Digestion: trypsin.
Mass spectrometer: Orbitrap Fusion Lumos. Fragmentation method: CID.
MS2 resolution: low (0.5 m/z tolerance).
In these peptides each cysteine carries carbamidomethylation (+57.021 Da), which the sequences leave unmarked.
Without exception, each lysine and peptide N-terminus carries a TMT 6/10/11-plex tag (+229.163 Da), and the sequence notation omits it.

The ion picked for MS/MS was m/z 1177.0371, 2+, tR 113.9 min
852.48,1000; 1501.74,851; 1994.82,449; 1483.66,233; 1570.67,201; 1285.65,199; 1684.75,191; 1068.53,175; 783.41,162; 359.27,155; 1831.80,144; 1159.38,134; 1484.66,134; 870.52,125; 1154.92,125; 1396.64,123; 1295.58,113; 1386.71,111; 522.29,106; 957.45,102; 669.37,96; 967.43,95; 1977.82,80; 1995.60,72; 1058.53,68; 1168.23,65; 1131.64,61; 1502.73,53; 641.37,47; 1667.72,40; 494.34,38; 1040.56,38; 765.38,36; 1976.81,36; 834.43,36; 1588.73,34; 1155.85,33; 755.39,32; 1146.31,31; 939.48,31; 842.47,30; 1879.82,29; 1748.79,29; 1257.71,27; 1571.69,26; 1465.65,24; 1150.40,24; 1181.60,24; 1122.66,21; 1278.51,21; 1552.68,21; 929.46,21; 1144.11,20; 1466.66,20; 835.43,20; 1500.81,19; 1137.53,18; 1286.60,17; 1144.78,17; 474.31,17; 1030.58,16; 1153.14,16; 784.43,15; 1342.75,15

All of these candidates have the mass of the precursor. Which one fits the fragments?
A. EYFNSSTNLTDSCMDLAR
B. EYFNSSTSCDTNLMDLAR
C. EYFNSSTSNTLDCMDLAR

Option A. A count of matched b and y ions gives 27 for A, 18 for B and 20 for C.

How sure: confident
Peak assignments: [(359.27, "y3 or b1"), (474.31, "y4"), (494.34, "a2"), (522.29, "b2"), (641.37, "a3"), (669.37, "b3"), (755.39, "a4"), (783.41, "b4"), (784.43, "b4 isotope"), (834.43, "y7-H2O"), (842.47, "a5"), (852.48, "y7"), (870.52, "b5"), (929.46, "a6"), (939.48, "b6-H2O"), (957.45, "b6"), (967.43, "y8"), (1030.58, "a7"), (1040.56, "b7-H2O"), (1058.53, "b7"), (1068.53, "y9"), (1168.23, "p-H2O 2+"), (1181.60, "y10"), (1257.71, "a9"), (1278.51, "y11-NH3"), (1285.65, "b9"), (1286.60, "b9 isotope"), (1295.58, "y11"), (1386.71, "b10"), (1396.64, "y12"), (1465.65, "y13-H2O"), (1483.66, "y13"), (1501.74, "b11"), (1502.73, "b11 isotope"), (1552.68, "y14-H2O"), (1570.67, "y14"), (1588.73, "b12"), (1667.72, "y15-NH3"), (1684.75, "y15"), (1748.79, "b13"), (1831.80, "y16"), (1879.82, "b14"), (1994.82, "y17 or b15")]